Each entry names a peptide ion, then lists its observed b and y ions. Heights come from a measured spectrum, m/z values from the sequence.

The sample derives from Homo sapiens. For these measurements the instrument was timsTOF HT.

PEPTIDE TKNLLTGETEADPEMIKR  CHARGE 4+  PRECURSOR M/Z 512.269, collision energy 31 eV
<pre>
344.193/999 "b3"
387.221/612 "y6++"
416.298/292 "y3"
457.277/326 "b4"
547.338/483 "y4"
676.381/180 "y5"
728.430/309 "b7"
773.434/600 "y6"
857.473/281 "b8"
888.461/517 "y7"
959.498/314 "y8"
</pre>

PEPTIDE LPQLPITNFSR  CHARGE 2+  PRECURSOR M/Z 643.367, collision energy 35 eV
<pre>
339.203/891 "b3"
452.287/610 "b4"
523.262/502 "y4"
624.310/227 "y5"
662.424/425 "b6"
737.394/562 "y6"
834.447/999 "y7"
947.531/377 "y8"
1075.589/197 "y9"
</pre>

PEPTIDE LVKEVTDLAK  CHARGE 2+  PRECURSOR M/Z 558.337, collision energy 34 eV
<pre>
341.255/406 "b3"
446.261/999 "y4"
547.309/318 "y5"
646.377/428 "y6"
670.413/461 "b6"
775.420/384 "y7"
785.440/450 "b7"
903.515/977 "y8"
1002.583/483 "y9"
</pre>

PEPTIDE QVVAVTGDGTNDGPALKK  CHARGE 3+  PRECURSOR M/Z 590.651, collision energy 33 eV
<pre>
421.740/482 "y8++"
556.382/375 "y5"
613.403/999 "y6"
637.323/928 "y13++"
686.857/740 "y14++"
728.430/312 "y7"
770.404/455 "b8"
771.910/972 "y16++"
842.473/535 "y8"
943.521/250 "y9"
1172.591/937 "y12"
</pre>

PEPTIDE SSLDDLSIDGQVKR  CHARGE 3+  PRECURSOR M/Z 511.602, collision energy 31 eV
<pre>
303.214/506 "y2"
351.698/999 "y6++"
408.240/150 "y7++"
451.756/464 "y8++"
508.298/647 "y9++"
518.209/577 "b5"
530.341/441 "y4"
587.362/835 "y5"
623.325/370 "y11++"
631.293/366 "b6"
679.844/169 "b13++"
679.867/694 "y12++"
702.389/188 "y6"
815.473/164 "y7"
831.409/206 "b8"
902.505/263 "y8"
1130.616/272 "y10"
</pre>

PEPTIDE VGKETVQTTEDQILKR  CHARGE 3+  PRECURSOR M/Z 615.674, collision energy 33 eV
<pre>
258.145/128 "b5++"
265.195/281 "y4++"
285.192/255 "b3"
303.214/391 "y2"
371.708/157 "b7++"
386.737/225 "y6++"
414.235/303 "b4"
416.298/185 "y3"
422.232/174 "b8++"
501.783/225 "y8++"
515.282/121 "b5"
529.382/306 "y4"
552.306/220 "y9++"
594.791/141 "b11++"
614.351/129 "b6"
616.336/999 "y10++"
657.441/223 "y5"
658.820/150 "b12++"
665.870/163 "y11++"
715.362/88 "b13++"
716.394/553 "y12++"
742.409/100 "b7"
771.904/162 "b14++"
772.468/199 "y6"
780.915/344 "y13++"
843.457/114 "b8"
844.963/106 "y14++"
873.473/362 "y15++"
901.510/163 "y7"
944.505/194 "b9"
1002.558/189 "y8"
1073.547/78 "b10"
1103.605/48 "y9"
1188.574/117 "b11"
1231.664/63 "y10"
1330.733/53 "y11"
</pre>

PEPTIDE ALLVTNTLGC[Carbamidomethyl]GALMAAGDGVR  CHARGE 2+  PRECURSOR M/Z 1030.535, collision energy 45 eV
<pre>
298.213/388 "b3"
498.329/820 "b5"
574.294/515 "y6"
645.331/447 "y7"
713.419/373 "b7"
776.372/999 "y8"
826.503/842 "b8"
889.456/485 "y9"
1017.515/395 "y11"
1043.555/283 "b10"
1100.577/358 "b11"
1234.567/649 "y13"
1347.651/291 "y14"
</pre>

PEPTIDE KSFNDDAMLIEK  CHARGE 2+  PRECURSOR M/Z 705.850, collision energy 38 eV
<pre>
276.155/319 "y2"
363.203/808 "b3"
389.239/999 "y3"
502.324/388 "y4"
592.273/383 "b5"
633.364/404 "y5"
704.401/319 "y6"
707.299/547 "b6"
778.337/244 "b7"
909.377/505 "b8"
934.455/611 "y8"
1022.461/170 "b9"
1048.498/122 "y9"
1135.545/510 "b10"
1195.566/165 "y10"
1264.588/425 "b11"
1282.598/313 "y11"
</pre>

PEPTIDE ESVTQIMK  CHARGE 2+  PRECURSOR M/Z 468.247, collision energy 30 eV
<pre>
278.153/566 "y2"
316.150/991 "b3"
391.237/181 "y3"
417.198/755 "b4"
519.296/999 "y4"
620.344/928 "y5"
719.412/440 "y6"
806.444/959 "y7"
</pre>

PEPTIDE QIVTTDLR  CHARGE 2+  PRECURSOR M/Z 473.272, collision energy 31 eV
<pre>
288.203/999 "y2"
341.218/993 "b3"
403.230/623 "y3"
504.278/370 "y4"
605.325/388 "y5"
704.394/364 "y6"
817.478/212 "y7"
</pre>

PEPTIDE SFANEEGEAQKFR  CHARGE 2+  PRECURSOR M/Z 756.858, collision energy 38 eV
<pre>
322.187/470 "y2"
420.188/999 "b4"
450.282/419 "y3"
549.230/670 "b5"
578.341/432 "y4"
649.378/683 "y5"
678.273/335 "b6"
778.421/264 "y6"
835.442/297 "y7"
864.337/258 "b8"
964.485/432 "y8"
1093.527/316 "y9"
1207.570/213 "y10"
1278.607/309 "y11"
1338.596/303 "b12"
</pre>

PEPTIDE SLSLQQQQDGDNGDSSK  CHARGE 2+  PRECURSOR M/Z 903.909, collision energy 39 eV
<pre>
201.123/881 "b2"
288.155/999 "b3"
321.177/206 "y3"
436.204/279 "y4"
493.225/593 "y5"
529.298/215 "b5"
607.268/362 "y6"
657.357/313 "b6"
722.295/215 "y7"
779.317/358 "y8"
785.415/166 "b7"
894.344/828 "y9"
1022.402/240 "y10"
1150.461/358 "y11"
1278.519/176 "y12"
</pre>

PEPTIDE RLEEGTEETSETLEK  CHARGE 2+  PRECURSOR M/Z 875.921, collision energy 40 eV
<pre>
389.239/755 "y3"
490.287/819 "y4"
528.278/489 "b4"
585.299/999 "b5"
686.347/797 "b6"
706.362/755 "y6"
944.432/489 "b8"
1594.733/797 "y14"
</pre>

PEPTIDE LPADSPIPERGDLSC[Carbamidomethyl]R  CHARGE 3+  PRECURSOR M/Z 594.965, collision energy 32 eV
<pre>
211.144/285 "b2"
535.266/267 "y4"
545.259/304 "y9++"
581.293/98 "b6"
601.801/166 "y10++"
650.327/354 "y11++"
693.843/497 "y12++"
751.357/148 "y13++"
786.875/999 "y14++"
835.402/449 "y15++"
</pre>